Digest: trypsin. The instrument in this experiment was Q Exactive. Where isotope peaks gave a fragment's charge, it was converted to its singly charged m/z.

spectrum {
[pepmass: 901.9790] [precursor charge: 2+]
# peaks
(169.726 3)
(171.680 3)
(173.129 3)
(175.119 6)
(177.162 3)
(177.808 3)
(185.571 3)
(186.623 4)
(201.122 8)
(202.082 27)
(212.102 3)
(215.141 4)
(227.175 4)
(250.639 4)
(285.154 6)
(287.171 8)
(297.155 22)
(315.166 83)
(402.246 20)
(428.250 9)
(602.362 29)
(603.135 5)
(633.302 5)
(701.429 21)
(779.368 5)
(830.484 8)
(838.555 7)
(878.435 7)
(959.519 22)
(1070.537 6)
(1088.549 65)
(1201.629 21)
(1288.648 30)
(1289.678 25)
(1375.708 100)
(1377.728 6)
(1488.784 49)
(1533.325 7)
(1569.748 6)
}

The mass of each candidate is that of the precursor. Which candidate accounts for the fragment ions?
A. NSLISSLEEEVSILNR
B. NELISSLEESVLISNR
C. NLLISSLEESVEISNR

Option A: NSLISSLEEEVSILNR.

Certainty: almost certain, 99%
Fragment assignments: 1375.708 -> y12, 315.166 -> b3, 1088.549 -> y9, 1488.784 -> y13, 602.362 -> y5, 202.082 -> b2, 959.519 -> y8, 297.155 -> b3-H2O, 1201.629 -> y10, 701.429 -> y6, 402.246 -> y3, 428.250 -> b4, 287.171 -> a3, 201.122 -> int(SL), 830.484 -> y7, 175.119 -> y1, 1070.537 -> y9-H2O, 227.175 -> int(LI), 173.129 -> int(SL-CO)